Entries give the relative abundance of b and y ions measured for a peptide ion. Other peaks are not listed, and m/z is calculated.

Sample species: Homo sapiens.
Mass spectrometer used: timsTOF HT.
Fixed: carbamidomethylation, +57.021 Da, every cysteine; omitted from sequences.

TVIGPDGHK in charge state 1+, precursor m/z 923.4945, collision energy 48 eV
284.172; 71.6 y2
341.193; 37.6 y3
553.273; 100.0 y5
583.309; 35.8 b6
610.294; 36.7 y6
640.330; 56.0 b7
723.378; 59.6 y7
777.389; 62.4 b8

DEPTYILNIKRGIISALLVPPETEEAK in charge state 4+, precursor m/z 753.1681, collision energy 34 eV
443.177; 27.3 b4
450.719; 100.0 y8^2
577.283; 34.9 y5
606.241; 29.1 b5
706.325; 22.1 y6
719.325; 34.9 b6
803.378; 59.3 y7
892.999; 36.0 b16^2
900.431; 55.2 y8
949.541; 36.0 b17^2
999.499; 33.7 y9
1006.083; 16.9 b18^2
1059.536; 26.7 b9

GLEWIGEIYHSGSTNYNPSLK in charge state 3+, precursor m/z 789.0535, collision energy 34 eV
300.155; 54.1 b3
444.282; 34.8 y4
486.235; 25.2 b4
558.325; 22.2 y5
599.319; 27.3 b5
721.388; 31.8 y6
734.347; 29.3 y13^2
790.889; 36.9 y14^2
883.921; 100.0 y16^2
940.463; 56.1 y17^2
1033.503; 50.5 y18^2
1098.024; 37.9 y19^2
1167.564; 26.8 y11
1304.623; 25.2 y12

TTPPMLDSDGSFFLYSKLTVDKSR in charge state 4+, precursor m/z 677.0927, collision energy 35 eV
390.246; 68.5 y3
505.273; 22.5 y4
528.249; 100.0 b5
598.835; 42.3 y10^2
604.341; 32.4 y5
655.377; 58.5 y11^2
705.389; 55.9 y6
728.912; 62.2 y12^2
818.473; 66.7 y7
1033.600; 96.4 y9
1196.663; 45.0 y10

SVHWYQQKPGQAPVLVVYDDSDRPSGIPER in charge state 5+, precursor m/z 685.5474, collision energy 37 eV
304.162; 14.2 y2
324.167; 76.2 b3
378.206; 40.6 y7^2
401.214; 22.8 y3
456.257; 41.3 y8^2
510.246; 16.5 b4
513.770; 31.0 y9^2
514.298; 14.5 y4
557.286; 19.1 y10^2
571.320; 12.9 y5
606.301; 29.4 b10^2
614.799; 67.3 y11^2
658.352; 15.8 y6
670.331; 39.6 b11^2
672.313; 31.3 y12^2
673.309; 44.9 b5
705.849; 39.3 b12^2
753.845; 100.0 y13^2
754.376; 13.2 b13^2
755.405; 25.1 y7
801.368; 42.2 b6
803.379; 51.5 y14^2
803.910; 28.7 b14^2
852.913; 19.8 y15^2
860.452; 18.5 b15^2
909.455; 13.9 y16^2
909.986; 31.7 b16^2
911.506; 23.1 y8
929.426; 17.8 b7
958.989; 17.5 y17^2
959.520; 25.4 b17^2
1007.516; 12.9 y18^2
1026.533; 13.9 y9
1057.521; 13.5 b8
1098.565; 20.1 b19^2

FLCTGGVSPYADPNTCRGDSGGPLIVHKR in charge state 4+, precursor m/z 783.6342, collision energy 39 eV
421.190; 37.1 b3
431.785; 100.0 y7^2
460.295; 33.3 y8^2
539.341; 31.2 y4
636.281; 21.0 b6
696.397; 36.0 y13^2
735.349; 21.5 b7
822.381; 21.0 b8
883.958; 40.9 y16^2
919.584; 19.4 y8
932.484; 41.9 y17^2
989.997; 20.4 y18^2
1025.516; 29.0 y19^2
1107.048; 32.8 y20^2
1155.574; 98.9 y21^2
1199.090; 40.3 y22^2

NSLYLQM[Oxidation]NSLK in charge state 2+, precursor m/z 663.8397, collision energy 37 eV
202.082; 21.2 b2
315.166; 35.2 b3
461.272; 100.0 y4
478.230; 18.2 b4
608.307; 40.0 y5
736.366; 44.8 y6
849.450; 35.2 y7
1012.513; 17.6 y8
1125.597; 17.6 y9